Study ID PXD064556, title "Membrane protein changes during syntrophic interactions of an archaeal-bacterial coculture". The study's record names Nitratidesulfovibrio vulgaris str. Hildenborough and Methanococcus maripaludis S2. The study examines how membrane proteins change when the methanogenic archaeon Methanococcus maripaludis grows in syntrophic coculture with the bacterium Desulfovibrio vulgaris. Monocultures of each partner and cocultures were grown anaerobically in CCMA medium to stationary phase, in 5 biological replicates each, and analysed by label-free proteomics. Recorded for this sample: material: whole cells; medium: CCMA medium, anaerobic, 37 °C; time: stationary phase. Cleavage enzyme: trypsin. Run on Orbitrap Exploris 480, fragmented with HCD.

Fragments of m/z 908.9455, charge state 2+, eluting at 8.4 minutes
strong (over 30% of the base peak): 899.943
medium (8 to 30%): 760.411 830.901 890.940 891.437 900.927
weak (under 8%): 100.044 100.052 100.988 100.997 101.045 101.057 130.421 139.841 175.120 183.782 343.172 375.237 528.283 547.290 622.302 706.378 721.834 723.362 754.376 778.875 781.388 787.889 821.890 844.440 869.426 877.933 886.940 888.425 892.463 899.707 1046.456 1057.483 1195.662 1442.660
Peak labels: 175.120 = y1, 375.237 = y3, 547.290 = y5, 760.411 = y7, 723.362 = y13^2, 787.889 = y14^2, 528.283 = b4, 754.376 = b6, 1057.483 = b9, 1442.660 = b13, 721.834 = b13^2, 821.890 = b15^2, 778.875 = y14-H2O^2, 899.943 = p-H2O^2
Plausible peptides:
1. IEERPESTDGRGDVTR	99%
Molecular formula: C72H121N25O30
Mass error: +2.9 ppm
Bond coverage: 8 of 15
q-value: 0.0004
Neutral mass: 1815.876 Da
Order not fixed by the main ion series: I1-E2, P5-E6, S7-D9, G10-R11, G12-D13, V14-T15